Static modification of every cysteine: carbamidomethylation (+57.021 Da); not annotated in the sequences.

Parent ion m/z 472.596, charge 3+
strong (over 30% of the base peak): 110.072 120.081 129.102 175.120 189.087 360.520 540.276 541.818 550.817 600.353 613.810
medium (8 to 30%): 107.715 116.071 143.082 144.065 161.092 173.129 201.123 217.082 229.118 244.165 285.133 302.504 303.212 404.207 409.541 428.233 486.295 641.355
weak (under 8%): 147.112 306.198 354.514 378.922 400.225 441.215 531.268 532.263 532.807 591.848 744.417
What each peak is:
147.112 y1
244.165 y2
744.417 y6
486.295 y8^2
550.817 y9^2
600.353 y10^2
217.082 b2
129.102 y1-H2O
306.198 y5-H2O^2
541.818 y9-H2O^2
189.087 a2
Top candidate: DTVEVKDEKKPK - 0.99
Mods: none | Backbone bonds with an ion: 6 of 11 | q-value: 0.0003 | Protein match: 26S proteasome non-ATPase regulatory subunit 1 (100114985, A0A7M7LUF2) | Residues: 885-896 | Species: Nasonia vitripennis | Neutral mass: 1414.766 Da

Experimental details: Species sampled: Nasonia vitripennis. Proteins were cut into peptides with trypsin. Data were collected on Q Exactive HF.